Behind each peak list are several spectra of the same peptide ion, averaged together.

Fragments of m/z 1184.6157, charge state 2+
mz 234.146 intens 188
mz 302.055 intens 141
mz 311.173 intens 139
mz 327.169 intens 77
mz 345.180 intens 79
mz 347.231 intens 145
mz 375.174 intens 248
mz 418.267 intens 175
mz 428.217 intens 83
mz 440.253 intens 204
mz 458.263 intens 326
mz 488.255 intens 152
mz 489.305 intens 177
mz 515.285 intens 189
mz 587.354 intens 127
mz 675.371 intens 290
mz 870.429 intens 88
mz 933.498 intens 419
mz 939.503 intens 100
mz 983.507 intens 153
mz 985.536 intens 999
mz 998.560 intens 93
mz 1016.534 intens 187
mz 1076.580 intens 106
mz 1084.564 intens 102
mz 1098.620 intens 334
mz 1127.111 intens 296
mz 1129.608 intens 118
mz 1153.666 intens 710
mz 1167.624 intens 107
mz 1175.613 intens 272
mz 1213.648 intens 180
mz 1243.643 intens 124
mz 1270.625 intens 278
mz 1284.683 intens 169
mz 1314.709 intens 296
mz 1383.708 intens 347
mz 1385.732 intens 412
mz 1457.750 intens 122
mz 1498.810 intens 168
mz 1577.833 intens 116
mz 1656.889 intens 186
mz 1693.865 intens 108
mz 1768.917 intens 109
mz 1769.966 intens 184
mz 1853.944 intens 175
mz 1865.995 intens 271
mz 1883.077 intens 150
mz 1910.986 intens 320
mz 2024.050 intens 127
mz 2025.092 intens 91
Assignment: DTKLGPEEITADIPNVGEAALSK, firm, 99%
PTMs: none
Protein match: DNA-directed RNA polymerase subunit beta (rpoB, P0A8V2)
Residues: 842-864
Annotation:
- y2, 234.146
- internal PNV, 311.173
- b3-H2O, 327.169
- b3, 345.180
- y3, 347.231
- y4, 418.267
- b4-H2O, 440.253
- b4, 458.263
- y5, 489.305
- b5, 515.285
- y7, 675.371
- b8, 870.429
- b9, 983.507
- y10, 985.536
- y21^2, 1076.580
- b10, 1084.564
- y11, 1098.620
- y22^2, 1127.111
- parent-H2O^2, 1175.613
- y12, 1213.648
- b12, 1270.625
- y13, 1284.683
- b13, 1383.708
- y14, 1385.732
- y15, 1498.810
- b16, 1693.865
- y18, 1853.944
- y19, 1910.986
- y20, 2024.050

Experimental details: In terms of species, the sample is from Escherichia coli. Fragmented by HCD.